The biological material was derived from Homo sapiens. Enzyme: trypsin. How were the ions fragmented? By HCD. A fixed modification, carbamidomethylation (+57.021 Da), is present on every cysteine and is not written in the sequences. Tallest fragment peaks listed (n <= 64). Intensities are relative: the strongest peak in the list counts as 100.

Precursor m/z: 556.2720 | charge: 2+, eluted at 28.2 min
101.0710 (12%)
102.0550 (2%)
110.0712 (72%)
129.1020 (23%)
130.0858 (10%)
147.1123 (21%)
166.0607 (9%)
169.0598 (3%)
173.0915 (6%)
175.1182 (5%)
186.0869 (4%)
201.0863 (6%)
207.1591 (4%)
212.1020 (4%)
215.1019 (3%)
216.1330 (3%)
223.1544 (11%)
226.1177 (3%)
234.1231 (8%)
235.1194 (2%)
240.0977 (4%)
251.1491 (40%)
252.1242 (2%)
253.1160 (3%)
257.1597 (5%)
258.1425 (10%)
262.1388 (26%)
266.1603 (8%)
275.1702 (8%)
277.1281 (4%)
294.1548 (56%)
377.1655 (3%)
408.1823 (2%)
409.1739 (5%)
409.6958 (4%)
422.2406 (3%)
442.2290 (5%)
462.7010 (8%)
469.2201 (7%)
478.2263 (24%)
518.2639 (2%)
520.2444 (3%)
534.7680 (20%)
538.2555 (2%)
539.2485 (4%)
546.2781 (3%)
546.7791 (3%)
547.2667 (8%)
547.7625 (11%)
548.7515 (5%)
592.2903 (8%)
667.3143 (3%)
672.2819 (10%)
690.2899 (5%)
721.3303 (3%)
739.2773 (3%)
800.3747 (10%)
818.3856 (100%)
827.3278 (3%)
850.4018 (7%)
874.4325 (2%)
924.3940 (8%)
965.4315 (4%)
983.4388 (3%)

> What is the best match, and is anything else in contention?
[+43.0058]-LHPESKDDK, probability 0.99

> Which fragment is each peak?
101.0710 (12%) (none)
102.0550 (2%) (immonium E)
110.0712 (72%) (immonium H)
129.1020 (23%) (a1)
130.0858 (10%) (y1-NH3)
147.1123 (21%) (y1)
166.0607 (9%) (none)
169.0598 (3%) (none)
173.0915 (6%) (none)
175.1182 (5%) (none)
186.0869 (4%) (none)
201.0863 (6%) (none)
207.1591 (4%) (none)
212.1020 (4%) (none)
215.1019 (3%) (none)
216.1330 (3%) (internal SK)
223.1544 (11%) (none)
226.1177 (3%) (none)
234.1231 (8%) (none)
235.1194 (2%) (internal HP)
240.0977 (4%) (none)
251.1491 (40%) (none)
252.1242 (2%) (none)
253.1160 (3%) (none)
257.1597 (5%) (none)
258.1425 (10%) (none)
262.1388 (26%) (y2)
266.1603 (8%) (a2)
275.1702 (8%) (none)
277.1281 (4%) (none)
294.1548 (56%) (b2)
377.1655 (3%) (y3)
408.1823 (2%) (none)
409.1739 (5%) (none)
409.6958 (4%) (y7(2+))
422.2406 (3%) (none)
442.2290 (5%) (internal PESK)
462.7010 (8%) (none)
469.2201 (7%) (y8-H2O(2+))
478.2263 (24%) (y8(2+))
518.2639 (2%) (none)
520.2444 (3%) (b4)
534.7680 (20%) (none)
538.2555 (2%) (none)
539.2485 (4%) (none)
546.2781 (3%) (none)
546.7791 (3%) (none)
547.2667 (8%) (p-H2O(2+))
547.7625 (11%) (p-NH3(2+))
548.7515 (5%) (none)
592.2903 (8%) (y5)
667.3143 (3%) (none)
672.2819 (10%) (internal PESKDD)
690.2899 (5%) (none)
721.3303 (3%) (y6)
739.2773 (3%) (none)
800.3747 (10%) (y7-H2O)
818.3856 (100%) (y7)
827.3278 (3%) (none)
850.4018 (7%) (b7)
874.4325 (2%) (none)
924.3940 (8%) (none)
965.4315 (4%) (b8)
983.4388 (3%) (none)

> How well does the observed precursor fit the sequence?
Referenced to the computed m/z of 556.2726, the error is -1.0 ppm.